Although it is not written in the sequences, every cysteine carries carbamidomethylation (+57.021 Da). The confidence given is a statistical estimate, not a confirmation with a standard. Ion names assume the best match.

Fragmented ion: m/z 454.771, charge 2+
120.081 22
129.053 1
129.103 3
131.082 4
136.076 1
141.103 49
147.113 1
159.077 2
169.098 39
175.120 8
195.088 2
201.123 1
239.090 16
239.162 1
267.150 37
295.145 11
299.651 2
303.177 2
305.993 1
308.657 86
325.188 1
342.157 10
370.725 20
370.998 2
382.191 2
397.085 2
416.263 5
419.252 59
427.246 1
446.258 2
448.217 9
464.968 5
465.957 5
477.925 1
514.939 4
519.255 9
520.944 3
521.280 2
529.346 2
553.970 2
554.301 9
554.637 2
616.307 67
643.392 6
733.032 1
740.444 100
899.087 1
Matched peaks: 141.103 = a2, 169.098 = b2, 175.120 = y1, 303.177 = y2, 325.188 = int(PNL), 370.725 = y6²⁺, 416.263 = y3, 419.252 = y7²⁺, 446.258 = prec-NH3²⁺, 529.346 = y4, 643.392 = y5, 740.444 = y6
Best match: APPNLIQR 0.99
PTMs: none
Calculated monoisotopic mass: 907.5240 Da
Bonds covered: 7 of 7
Neutral mass: 907.527 Da

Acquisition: Species: Homo sapiens. Spectra were acquired by HCD fragmentation.